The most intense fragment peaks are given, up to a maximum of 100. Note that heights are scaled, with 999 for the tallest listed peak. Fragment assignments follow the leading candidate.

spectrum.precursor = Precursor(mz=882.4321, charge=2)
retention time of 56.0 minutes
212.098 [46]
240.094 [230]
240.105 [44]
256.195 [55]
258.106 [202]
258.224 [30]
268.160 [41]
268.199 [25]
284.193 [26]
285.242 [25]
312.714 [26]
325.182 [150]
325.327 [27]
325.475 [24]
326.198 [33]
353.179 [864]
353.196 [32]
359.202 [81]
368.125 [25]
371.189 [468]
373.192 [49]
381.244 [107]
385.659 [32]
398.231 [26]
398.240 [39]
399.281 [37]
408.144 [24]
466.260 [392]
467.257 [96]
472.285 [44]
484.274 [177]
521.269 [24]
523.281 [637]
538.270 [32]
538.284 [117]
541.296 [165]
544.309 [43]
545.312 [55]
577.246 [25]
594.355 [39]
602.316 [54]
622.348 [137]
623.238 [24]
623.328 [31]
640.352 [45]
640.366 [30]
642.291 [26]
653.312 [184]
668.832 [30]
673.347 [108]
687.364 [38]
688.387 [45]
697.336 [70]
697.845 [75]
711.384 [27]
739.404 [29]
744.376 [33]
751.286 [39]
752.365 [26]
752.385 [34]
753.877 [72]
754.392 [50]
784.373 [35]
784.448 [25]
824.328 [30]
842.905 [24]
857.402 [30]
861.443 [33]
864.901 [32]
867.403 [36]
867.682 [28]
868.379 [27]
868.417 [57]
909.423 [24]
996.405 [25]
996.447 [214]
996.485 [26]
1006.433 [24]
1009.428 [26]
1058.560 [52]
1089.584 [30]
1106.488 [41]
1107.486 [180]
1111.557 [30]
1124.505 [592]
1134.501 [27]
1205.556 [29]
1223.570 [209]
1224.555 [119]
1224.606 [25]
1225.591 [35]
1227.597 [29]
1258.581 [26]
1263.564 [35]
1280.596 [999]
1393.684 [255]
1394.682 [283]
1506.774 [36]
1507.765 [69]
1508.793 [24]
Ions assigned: y4 = 538.28, y5 +D = 653.31, y6 +V = 752.39, y7 +D = 867.40, y8 +E = 996.45, y9 +Q = 1124.51, y10 +V = 1223.57, y11 +G = 1280.60, y12 +L = 1393.68, y12++ = 697.34, y13 +L = 1506.77, y13++ = 753.88, b2 +E(+57.02)A = 258.11, b3 +L = 371.19, b4 +L = 484.27, b5 +G = 541.30, b6 +V = 640.37, b10 = 1111.56, y9-H2O = 1106.49, y9-NH3 = 1107.49, y10-H2O = 1205.56, y11-NH3 = 1263.56, b2-H2O = 240.09, b3-H2O = 353.18, b4-H2O = 466.26, b5-H2O = 523.28, b6-H2O = 622.35, internal LLG = 284.19, internal LGVQ = 398.24, y12 13C = 1394.68
Best hit: E(+57.02)ALLGVQEDVDEYVK
Match confidence: 25%
Alternatives: (+57.02)-EALLGVQEDVDEYVK (confidence 20%)
Localization is not certain.
Observed mass: 1762.850 Da

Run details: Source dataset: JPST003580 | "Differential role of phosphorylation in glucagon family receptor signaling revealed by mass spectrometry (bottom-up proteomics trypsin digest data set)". The sample originates from Homo sapiens. Sample details: strain: FreeStyle 293-F; material: cells; treatment: vehicle (DMSO); time: 10 min. The protease used was trypsin.